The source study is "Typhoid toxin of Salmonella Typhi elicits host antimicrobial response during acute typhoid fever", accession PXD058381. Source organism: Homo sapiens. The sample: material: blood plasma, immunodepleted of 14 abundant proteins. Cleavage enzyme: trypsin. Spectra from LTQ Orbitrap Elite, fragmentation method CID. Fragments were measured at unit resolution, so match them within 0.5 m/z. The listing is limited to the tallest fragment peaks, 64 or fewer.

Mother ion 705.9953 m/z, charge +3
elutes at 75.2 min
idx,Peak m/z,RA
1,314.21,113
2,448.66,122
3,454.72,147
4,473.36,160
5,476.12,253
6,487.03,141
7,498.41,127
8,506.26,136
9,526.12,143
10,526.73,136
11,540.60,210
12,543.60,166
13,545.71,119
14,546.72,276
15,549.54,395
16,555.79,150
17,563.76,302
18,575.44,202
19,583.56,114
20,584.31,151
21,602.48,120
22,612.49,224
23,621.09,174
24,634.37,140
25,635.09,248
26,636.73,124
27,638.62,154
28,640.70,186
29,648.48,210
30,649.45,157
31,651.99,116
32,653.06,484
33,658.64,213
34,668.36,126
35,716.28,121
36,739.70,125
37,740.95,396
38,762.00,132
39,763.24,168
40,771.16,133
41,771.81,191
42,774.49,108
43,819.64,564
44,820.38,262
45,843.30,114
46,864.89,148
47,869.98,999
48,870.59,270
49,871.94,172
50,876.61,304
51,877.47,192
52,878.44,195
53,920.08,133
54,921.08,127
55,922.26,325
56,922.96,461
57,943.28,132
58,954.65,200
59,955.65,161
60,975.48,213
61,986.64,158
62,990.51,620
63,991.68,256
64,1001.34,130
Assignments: y5 575.44, y7 819.64, y8 876.61, y9 990.51, y10(2+) 545.71, y12(2+) 668.36, b9(2+) 563.76, b10(2+) 621.09, b4-H2O 506.26, b7-H2O 878.44, y8+i 877.47, y9+i 991.68
Peptide candidates:
- (fo)-DDKHEQDMVNGIMLSVEK, 0.85
Modifications: formylation on the N-terminus | Bond coverage: 6 of 17 | From protein: Apolipoprotein B-100 (APOB, P04114) | Observed mass: 2114.964 Da | Residues whose order the peaks leave open: D1-Q6, D7-M8, I12-M13, L14-K18